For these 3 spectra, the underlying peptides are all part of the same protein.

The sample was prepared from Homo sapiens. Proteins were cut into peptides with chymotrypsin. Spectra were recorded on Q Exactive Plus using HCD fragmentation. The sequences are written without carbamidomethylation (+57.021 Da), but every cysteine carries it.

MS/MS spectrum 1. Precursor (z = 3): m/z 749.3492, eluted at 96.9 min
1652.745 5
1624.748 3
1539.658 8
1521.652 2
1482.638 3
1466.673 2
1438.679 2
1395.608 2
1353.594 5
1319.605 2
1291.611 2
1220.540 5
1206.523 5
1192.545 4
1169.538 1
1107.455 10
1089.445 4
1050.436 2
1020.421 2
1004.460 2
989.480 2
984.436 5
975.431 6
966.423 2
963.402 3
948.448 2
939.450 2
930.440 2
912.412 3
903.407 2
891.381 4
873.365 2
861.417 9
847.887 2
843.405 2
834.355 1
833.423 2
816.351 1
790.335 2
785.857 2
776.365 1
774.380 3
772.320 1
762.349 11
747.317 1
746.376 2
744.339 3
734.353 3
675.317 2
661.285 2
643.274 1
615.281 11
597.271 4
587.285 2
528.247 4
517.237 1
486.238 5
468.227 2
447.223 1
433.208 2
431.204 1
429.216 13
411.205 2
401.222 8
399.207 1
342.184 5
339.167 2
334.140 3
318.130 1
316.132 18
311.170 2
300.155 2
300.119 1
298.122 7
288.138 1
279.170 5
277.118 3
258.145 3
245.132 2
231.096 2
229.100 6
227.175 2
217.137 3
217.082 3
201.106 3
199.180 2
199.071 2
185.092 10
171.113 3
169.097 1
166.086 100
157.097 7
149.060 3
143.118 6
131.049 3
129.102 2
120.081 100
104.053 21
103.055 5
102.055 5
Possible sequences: {"SPMLGEFVSETESRGSESGIF": "99%"}
Peak identities: y1 = 166.086; immonium F = 120.081; immonium M = 104.053; b3 = 316.132; b4 = 429.216; b6 = 615.281; b7 = 762.349; b2 = 185.092; b8 = 861.417; a4 = 401.222; a2 = 157.097; b3-18 = 298.122; internal-PM = 229.100; internal-LG-28 = 143.118; b19-18(2+) = 975.431; y2 = 279.170; b19(2+) = 984.436; immonium E = 102.055; b5 = 486.238; internal-PML = 342.184; internal-PMLGE = 528.247; b6-18 = 597.271; b7-18 = 744.339; internal-SE = 217.082; internal-LG = 171.113; internal-PM-28 = 201.106; internal-GEF = 334.140; internal-SGI = 258.145; a7 = 734.353; b17(2+) = 912.412; internal-EF = 277.118; internal-ML-28 = 217.137; b4-18 = 411.205; b17-18(2+) = 903.407; internal-LGE = 300.155; internal-SE-18 = 199.071; b8-18 = 843.405; y14-18 = 1466.673; y9 = 939.450; b5-18 = 468.227; internal-PMLGEF = 675.317; internal-ET = 231.096; a6 = 587.285; b9-18 = 930.440; a8 = 833.423; internal-ML = 245.132; b9 = 948.448; b16(2+) = 847.887; internal-GEFV = 433.208; internal-SET-18 = 300.119; internal-LGEF = 447.223; internal-SET = 318.130; a3 = 288.138; internal-PMLG = 399.207; y11 = 1169.538

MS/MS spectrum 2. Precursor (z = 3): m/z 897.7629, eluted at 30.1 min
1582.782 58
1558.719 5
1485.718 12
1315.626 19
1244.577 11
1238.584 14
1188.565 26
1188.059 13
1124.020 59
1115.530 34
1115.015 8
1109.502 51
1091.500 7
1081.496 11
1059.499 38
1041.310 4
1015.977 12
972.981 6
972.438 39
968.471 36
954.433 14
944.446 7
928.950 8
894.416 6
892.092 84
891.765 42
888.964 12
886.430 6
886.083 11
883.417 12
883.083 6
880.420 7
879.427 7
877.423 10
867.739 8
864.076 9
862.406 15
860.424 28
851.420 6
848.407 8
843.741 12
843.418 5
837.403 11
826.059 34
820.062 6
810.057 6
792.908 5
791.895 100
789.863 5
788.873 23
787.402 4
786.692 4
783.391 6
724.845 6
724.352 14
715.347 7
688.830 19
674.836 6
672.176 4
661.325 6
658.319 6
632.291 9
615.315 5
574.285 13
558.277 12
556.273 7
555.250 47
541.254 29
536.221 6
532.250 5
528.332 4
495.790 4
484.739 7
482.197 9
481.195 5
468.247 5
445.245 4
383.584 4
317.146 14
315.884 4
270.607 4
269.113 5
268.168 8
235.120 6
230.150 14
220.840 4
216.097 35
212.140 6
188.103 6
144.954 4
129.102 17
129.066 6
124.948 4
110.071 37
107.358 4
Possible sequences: {"TNTKESSSHHPGIAEFPSRGKSSSY": "99%"}
Peak identities: y15(2+) = 791.895; p-17(3+) = 892.092; y21(2+) = 1124.020; y15 = 1582.782; b10 = 1109.502; b10(2+) = 555.250; p-18(3+) = 891.765; b9 = 972.438; y20(2+) = 1059.499; immonium H = 110.071; y9 = 968.471; b2 = 216.097; y10 = 1115.530; y23(3+) = 826.059; y16(2+) = 860.424; y22(2+) 13C = 1188.565; b15(2+) = 788.873; b13(2+) = 688.830; y12 = 1315.626; b16(2+) = 862.406; b14(2+) = 724.352; b3 = 317.146; y23(2+) = 1238.584; b18(2+) = 954.433; internal-TK = 230.150; b5 = 574.285; y22(2+) = 1188.059; y19(2+) = 1015.977; y10(2+) = 558.277; y14 = 1485.718; a10 = 1081.496; y11 = 1244.577; b12(2+) = 632.291; y24(3+) = 864.076; y21-18(2+) = 1115.015; y17(2+) = 928.950; internal-PGI = 268.168; y9(2+) = 484.739; b10-18 = 1091.500; b5-18 = 556.273; b14-18(2+) = 715.347; a9 = 944.446; y15-17(2+) = 783.391; y16-18(2+) = 851.420; y12(2+) = 658.319; internal-TK-18 = 212.140; internal-HP = 235.120; a2 = 188.103; b6 = 661.325; internal-PGIAE = 468.247; y2 = 269.113; b15-18 = 1558.719; internal-PGIAEF = 615.315; b4 = 445.245

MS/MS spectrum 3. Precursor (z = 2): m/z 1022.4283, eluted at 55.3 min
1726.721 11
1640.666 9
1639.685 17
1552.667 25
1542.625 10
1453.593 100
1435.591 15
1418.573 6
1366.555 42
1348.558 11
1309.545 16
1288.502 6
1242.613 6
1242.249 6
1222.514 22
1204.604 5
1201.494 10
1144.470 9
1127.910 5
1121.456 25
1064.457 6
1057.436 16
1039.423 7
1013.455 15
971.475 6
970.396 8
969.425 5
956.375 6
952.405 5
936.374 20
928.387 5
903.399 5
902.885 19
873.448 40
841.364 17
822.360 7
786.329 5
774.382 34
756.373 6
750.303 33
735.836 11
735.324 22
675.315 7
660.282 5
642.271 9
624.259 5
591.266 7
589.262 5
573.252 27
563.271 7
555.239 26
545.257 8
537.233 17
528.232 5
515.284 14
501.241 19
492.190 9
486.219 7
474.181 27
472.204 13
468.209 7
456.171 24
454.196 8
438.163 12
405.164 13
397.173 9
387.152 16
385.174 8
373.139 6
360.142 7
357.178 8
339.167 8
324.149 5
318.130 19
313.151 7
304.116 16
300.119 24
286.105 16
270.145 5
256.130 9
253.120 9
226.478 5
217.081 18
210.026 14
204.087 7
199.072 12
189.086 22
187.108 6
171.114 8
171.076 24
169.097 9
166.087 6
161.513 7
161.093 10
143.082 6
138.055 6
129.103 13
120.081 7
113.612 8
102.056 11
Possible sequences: {"TSESSVSGSTGQWHSESGSF": "99%"}
Peak identities: y14 = 1453.593; y13 = 1366.555; y7 = 750.303; b5-18 = 474.181; b6-18 = 573.252; y10 = 1121.456; y15 = 1552.667; b2-18 = 171.076; b3-18 = 300.119; y11 = 1222.514; b2 = 189.086; b8 = 735.324; y8 = 936.374; b3 = 318.130; internal-SE = 217.081; y16 = 1639.685; internal-SES-18 = 286.105; y12 = 1309.545; b4-18 = 387.152; internal-SES = 304.116; y14-18 = 1435.591; b4 = 405.164; internal-SE-18 = 199.072; y17 = 1726.721; immonium E = 102.056; y13-18 = 1348.558; a2 = 161.093; y2 = 253.120; y4 = 397.173; internal-SV-18 = 169.097; b5 = 492.190; a6 = 563.271; immonium F = 120.081; b9 = 822.360; b6 = 591.266; y9 = 1064.457; internal-SV = 187.108; y1 = 166.087; b7-18 = 660.282; y18(2+) = 928.387

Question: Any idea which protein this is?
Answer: Fibrinogen alpha chain (FGA, P02671).

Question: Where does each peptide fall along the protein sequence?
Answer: TSESSVSGSTGQWHSESGSF (374-393), SPMLGEFVSETESRGSESGIF (534-554), TNTKESSSHHPGIAEFPSRGKSSSY (555-579).

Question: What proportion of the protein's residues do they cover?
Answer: Residue count: 66 covered of 866 total (8%).